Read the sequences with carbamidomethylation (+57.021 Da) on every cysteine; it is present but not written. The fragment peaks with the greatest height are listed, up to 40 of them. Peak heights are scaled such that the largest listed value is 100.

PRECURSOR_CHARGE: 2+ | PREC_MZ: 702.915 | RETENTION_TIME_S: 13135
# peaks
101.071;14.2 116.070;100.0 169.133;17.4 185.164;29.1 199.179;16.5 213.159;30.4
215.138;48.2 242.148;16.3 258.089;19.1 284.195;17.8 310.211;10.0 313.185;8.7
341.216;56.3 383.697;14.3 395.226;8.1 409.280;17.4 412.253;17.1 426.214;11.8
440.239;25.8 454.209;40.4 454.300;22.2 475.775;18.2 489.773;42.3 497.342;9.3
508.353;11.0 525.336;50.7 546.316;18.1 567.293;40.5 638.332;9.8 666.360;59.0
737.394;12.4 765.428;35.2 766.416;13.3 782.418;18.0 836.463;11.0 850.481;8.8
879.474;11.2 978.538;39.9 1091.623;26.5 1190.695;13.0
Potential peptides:
1. VIQLAPCPVLVVP, 50%
2. VLQLAPCPVLVVP, 50%
Fragment ions (top candidate): imm Q = 101.071, y1 = 116.070, a2 = 185.164, b2 = 213.159, y2 = 215.138, internal IQ = 242.148, internal PC = 258.089, internal PVL = 310.211, internal QLA = 313.185, b3 = 341.216, y4-H2O = 409.280, internal PCPV = 454.209, b4 = 454.300, a5 = 497.342, b5 = 525.336, internal PCPVL = 567.293, internal PCPVLV = 666.360, b7 = 782.418, b8 = 879.474, b9 = 978.538, b10 = 1091.623, b11 = 1190.695

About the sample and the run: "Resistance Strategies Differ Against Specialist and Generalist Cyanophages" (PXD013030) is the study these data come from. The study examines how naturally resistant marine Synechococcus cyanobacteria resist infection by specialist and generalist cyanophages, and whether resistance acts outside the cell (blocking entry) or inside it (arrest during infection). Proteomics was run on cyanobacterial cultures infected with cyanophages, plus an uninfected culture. Enzyme: trypsin. Setup: Q Exactive, HCD.